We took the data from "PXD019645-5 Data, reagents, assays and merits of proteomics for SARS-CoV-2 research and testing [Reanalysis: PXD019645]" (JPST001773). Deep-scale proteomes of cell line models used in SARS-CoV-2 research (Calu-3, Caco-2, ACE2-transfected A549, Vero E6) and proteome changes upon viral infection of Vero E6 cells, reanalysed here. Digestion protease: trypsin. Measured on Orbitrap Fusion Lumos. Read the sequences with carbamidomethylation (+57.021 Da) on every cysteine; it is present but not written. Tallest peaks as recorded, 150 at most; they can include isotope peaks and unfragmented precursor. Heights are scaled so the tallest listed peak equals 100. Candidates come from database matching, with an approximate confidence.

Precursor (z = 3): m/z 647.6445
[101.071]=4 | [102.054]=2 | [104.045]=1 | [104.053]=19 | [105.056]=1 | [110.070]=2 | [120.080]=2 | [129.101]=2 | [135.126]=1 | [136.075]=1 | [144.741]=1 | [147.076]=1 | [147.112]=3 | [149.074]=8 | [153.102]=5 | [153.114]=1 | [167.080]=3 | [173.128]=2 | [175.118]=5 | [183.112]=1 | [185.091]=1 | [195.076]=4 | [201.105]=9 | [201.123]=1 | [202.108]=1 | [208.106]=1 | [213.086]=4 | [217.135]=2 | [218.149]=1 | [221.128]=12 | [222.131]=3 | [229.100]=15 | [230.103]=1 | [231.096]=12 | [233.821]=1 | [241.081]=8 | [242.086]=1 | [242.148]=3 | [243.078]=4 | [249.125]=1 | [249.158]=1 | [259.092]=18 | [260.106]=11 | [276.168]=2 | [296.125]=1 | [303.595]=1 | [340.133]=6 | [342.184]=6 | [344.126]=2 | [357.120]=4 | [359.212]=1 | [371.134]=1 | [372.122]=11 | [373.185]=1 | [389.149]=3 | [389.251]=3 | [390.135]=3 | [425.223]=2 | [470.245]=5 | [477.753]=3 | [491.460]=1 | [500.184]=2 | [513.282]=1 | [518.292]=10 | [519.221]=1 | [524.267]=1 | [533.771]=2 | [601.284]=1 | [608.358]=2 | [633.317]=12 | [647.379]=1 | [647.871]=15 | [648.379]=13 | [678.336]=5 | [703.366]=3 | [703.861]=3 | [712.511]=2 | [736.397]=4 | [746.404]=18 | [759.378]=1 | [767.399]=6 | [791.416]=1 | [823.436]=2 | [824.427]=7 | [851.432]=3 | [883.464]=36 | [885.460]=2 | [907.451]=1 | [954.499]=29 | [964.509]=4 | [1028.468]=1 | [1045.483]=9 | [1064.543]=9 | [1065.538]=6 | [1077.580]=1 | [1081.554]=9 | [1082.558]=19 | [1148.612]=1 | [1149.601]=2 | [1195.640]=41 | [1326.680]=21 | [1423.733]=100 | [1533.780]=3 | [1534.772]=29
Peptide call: EEMQPMLQAHLDELTR
How sure: firm
Modifications: none
Explained intensity: 74%
Bonds covered: 14 of 15
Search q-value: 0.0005
Order taken from the database: none
Peak identities: 1423.73 = y12, 1195.64 = y10, 883.46 = y7, 1534.77 = y13-NH3, 954.50 = y8, 1326.68 = y11, 1082.56 = y9, 104.05 = imm. M, 746.40 = y6, 259.09 = b2, 229.10 = internal PM, 231.10 = a2, 633.32 = y5, 260.11 = internal MQ, 372.12 = b3-H2O, 518.29 = y4, 201.11 = internal PM-CO, 1064.54 = y9-H2O, 241.08 = b2-H2O, 342.18 = internal PML, 1065.54 = y9-H2O M+1, 767.40 = y13-H2O^2, 470.25 = internal QPML, 175.12 = y1, 678.34 = internal PMLQAH, 101.07 = imm. Q, 703.37 = y12-H2O^2, 1533.78 = y13-H2O, 389.15 = internal EMQ, 703.86 = y12-H2O^2 M+1, 389.25 = y3, 477.75 = y8^2, 390.14 = b3, 242.15 = internal LQ, 110.07 = imm. H, 500.18 = b4-H2O, 102.05 = a1, 276.17 = y2, 230.10 = internal PM M+1, 242.09 = b2-H2O M+1, 202.11 = internal PM-CO M+1, 105.06 = imm. M M+1